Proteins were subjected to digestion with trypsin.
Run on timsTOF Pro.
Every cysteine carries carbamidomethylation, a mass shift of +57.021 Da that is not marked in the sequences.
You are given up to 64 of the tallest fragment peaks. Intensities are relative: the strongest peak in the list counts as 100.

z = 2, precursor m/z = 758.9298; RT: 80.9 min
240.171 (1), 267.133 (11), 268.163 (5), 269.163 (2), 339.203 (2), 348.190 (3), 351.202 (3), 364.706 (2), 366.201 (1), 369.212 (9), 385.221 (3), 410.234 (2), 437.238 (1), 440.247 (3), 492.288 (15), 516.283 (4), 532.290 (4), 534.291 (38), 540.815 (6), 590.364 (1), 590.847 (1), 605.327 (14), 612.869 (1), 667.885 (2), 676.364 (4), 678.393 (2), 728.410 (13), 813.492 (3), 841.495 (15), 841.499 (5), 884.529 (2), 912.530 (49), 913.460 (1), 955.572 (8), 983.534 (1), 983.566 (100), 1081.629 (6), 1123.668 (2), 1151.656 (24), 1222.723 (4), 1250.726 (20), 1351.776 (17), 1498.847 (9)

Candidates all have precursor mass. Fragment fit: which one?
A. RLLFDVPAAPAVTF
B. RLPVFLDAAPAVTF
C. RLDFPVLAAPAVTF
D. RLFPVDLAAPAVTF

Answer: C, RLDFPVLAAPAVTF.

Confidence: confident, 99%
Peak labels: 267.133 [y2], 339.203 [int APAV], 348.190 [y3-18], 366.201 [y3], 369.212 [int PAVT], 385.221 [b3], 437.238 [y4], 492.288 [b9^2], 516.283 [y5-18], 532.290 [b4], 534.291 [y5], 540.815 [b10^2], 605.327 [y6], 667.885 [b13-17^2], 676.364 [y7], 728.410 [b6], 813.492 [a7], 841.495 [b7], 884.529 [a8], 912.530 [b8], 955.572 [a9], 983.566 [b9], 1123.668 [a11], 1151.656 [b11], 1222.723 [a12], 1250.726 [b12], 1351.776 [b13]